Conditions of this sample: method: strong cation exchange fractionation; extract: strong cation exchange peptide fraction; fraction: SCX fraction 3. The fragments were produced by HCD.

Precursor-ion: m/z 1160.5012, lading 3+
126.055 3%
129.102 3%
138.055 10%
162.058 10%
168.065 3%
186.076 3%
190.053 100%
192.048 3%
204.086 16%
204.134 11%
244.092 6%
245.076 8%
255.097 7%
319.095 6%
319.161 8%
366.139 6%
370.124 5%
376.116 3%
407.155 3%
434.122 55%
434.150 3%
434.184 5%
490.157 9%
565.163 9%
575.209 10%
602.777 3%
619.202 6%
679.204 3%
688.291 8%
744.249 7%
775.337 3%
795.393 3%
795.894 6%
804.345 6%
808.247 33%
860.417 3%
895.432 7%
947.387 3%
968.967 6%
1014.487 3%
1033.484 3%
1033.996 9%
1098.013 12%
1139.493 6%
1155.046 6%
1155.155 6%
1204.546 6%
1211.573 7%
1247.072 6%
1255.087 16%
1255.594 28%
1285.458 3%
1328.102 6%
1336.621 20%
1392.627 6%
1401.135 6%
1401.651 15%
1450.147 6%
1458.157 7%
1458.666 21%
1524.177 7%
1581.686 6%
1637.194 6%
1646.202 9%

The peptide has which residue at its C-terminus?
Lysine, i.e. K.

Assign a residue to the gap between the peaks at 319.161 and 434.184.
The gap comes to 115.023. The residue that fits is aspartate (D), residue mass 115.027.

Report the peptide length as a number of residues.
30 amino acid residues.

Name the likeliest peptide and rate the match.
* (ac)-M(ox)EDMNEYSNIEEFAEGSKINASKNQQDDGK (0.99)

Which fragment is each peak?
  204.134 y2
  319.161 y3
  434.184 y4
  804.345 y7
  1204.546 y11
  602.777 y11^2+
  795.393 y15^2+
  895.432 y17^2+
  968.967 y18^2+
  1033.484 y19^2+
  1098.013 y20^2+
  1211.573 y22^2+
  1255.087 y23^2+
  1336.621 y24^2+
  1401.135 y25^2+
  1458.157 y26^2+
  190.053 b1
  319.095 b2
  434.122 b3
  565.163 b4
  679.204 b5
  808.247 b6
  1285.458 b10
  129.102 y1-H2O
  1328.102 y24-NH3^2+
  1392.627 y25-NH3^2+
  1637.194 y29-NH3^2+
  255.097 b2-CH4SO
  370.124 b3-CH4SO
  744.249 b6-CH4SO
  162.058 a1
  244.092 NE internal
  245.076 ED internal
  376.116 EDM internal
  407.155 NEY internal
  490.157 EDMN internal
  1255.594 y23^2+ isotope
  1458.666 y26^2+ isotope

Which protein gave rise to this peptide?
Heterogeneous nuclear ribonucleoprotein D-like (HNRNPDL, O14979), residues 120 to 149.

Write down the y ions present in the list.
y2, y3, y4, y7, y11, y15, y17, y18, y19, y20, y22, y23, y24, y25 and y26.

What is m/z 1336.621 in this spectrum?
m/z: 1336.621 | Ion: y24^2+ | Description: the last 24 residues (YSNIEEFAEGSKINASKNQQDDGK), charge 2+